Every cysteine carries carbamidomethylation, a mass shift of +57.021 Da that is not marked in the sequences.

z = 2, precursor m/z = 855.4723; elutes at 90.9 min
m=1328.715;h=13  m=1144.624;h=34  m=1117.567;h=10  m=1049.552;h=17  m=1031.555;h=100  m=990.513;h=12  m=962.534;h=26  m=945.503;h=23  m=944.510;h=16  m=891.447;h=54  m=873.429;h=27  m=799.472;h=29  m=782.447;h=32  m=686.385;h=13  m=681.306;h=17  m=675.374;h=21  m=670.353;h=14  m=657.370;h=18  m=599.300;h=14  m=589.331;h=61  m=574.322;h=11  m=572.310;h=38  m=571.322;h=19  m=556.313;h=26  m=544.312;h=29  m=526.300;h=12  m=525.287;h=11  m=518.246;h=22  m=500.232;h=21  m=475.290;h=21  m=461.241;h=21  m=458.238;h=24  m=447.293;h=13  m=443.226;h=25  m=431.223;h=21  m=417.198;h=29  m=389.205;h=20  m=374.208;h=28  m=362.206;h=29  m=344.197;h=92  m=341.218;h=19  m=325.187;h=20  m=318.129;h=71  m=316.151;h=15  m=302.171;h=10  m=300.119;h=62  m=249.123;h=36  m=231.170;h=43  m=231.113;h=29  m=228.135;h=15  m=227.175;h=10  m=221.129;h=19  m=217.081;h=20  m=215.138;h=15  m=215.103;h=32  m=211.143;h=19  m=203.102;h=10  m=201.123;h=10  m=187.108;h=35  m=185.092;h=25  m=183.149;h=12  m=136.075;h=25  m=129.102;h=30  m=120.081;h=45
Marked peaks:
m/z 231.170: y2
m/z 249.123: b2
m/z 362.206: b3
m/z 475.290: b4
m/z 589.331: b5
m/z 686.385: b6
m/z 799.472: b7
m/z 962.534: b8
m/z 1049.552: b9
m/z 231.113: b2-H2O
m/z 344.197: b3-H2O
m/z 571.322: b5-H2O
m/z 572.310: b5-NH3
m/z 782.447: b7-NH3
m/z 944.510: b8-H2O
m/z 945.503: b8-NH3
m/z 1031.555: b9-H2O
m/z 1144.624: b10-H2O
m/z 221.129: a2
m/z 447.293: a4
m/z 183.149: internal PI-CO
m/z 185.092: internal TT-H2O
m/z 187.108: internal DV-CO
m/z 201.123: internal SI
m/z 203.102: internal TT
m/z 211.143: internal PI
m/z 215.103: internal DV
m/z 215.138: internal TI
m/z 217.081: internal TD
m/z 227.175: internal IL
m/z 228.135: internal LN
m/z 300.119: internal TTD-H2O
m/z 302.171: internal SIT
m/z 316.151: internal TDV
m/z 318.129: internal TTD
m/z 325.187: internal LNP
m/z 341.218: internal ILN
m/z 374.208: internal PIY
m/z 417.198: internal TTDV
m/z 461.241: internal PIYS
m/z 574.322: internal PIYSI
m/z 120.081: immonium F
m/z 136.075: immonium Y
First choice: FTILNPIYSITTDVL (0.99)
Mods: none
Molecular formula: C81H128N16O24
Backbone bonds with an ion: 9 of 14
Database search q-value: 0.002
Organism: Mus musculus
Observed mass: 1708.930 Da

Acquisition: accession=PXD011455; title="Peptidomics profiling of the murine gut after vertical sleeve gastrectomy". Sample source (organism): Mus musculus. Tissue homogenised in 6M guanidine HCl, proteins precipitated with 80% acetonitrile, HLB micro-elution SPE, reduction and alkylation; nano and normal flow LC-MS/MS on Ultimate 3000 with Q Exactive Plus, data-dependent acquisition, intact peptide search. Recorded for this sample: extract: 80% acetonitrile supernatant, HLB solid phase extraction, reduced and alkylated peptides. Digestion protocol: none (no protease).